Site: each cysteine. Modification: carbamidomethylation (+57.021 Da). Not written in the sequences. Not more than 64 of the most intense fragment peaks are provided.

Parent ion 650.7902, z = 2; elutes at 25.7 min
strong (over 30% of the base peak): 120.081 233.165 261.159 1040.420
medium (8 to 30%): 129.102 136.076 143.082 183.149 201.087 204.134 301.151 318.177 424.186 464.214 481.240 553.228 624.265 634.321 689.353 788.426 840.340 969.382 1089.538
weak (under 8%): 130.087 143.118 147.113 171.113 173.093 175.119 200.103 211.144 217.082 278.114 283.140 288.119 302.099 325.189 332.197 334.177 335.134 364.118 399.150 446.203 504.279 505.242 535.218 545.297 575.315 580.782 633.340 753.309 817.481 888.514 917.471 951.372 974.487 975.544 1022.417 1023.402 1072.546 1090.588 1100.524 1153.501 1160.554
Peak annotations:
120.08  immonium F
129.10  y1-H2O
130.09  y1-NH3
147.11  y1
173.09  int. AE-CO
201.09  int. AE
217.08  int. ES
233.17  a2
261.16  b2
288.12  int. AES
332.20  b3
364.12  int. AEM(+31.99)
424.19  y3
535.22  y4-H2O
553.23  y4
624.27  y5
753.31  y6
840.34  y7
951.37  y8-H2O
969.38  y8
1022.42  b9-H2O
1023.40  y9-NH3
1040.42  b9
1153.50  y10
Proposed peptides:
- FIAESEAEM(+31.99)NK	0.70
- something else	0.30
Precursor neutral mass: 1299.566 Da

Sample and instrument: Conditions of this sample: organism: Metallosphaera javensis; material: whole cells; treatment: none (host monoculture). The protein sample was treated with trypsin for digestion. Mass spectrometer Orbitrap Exploris 480, fragmentation HCD.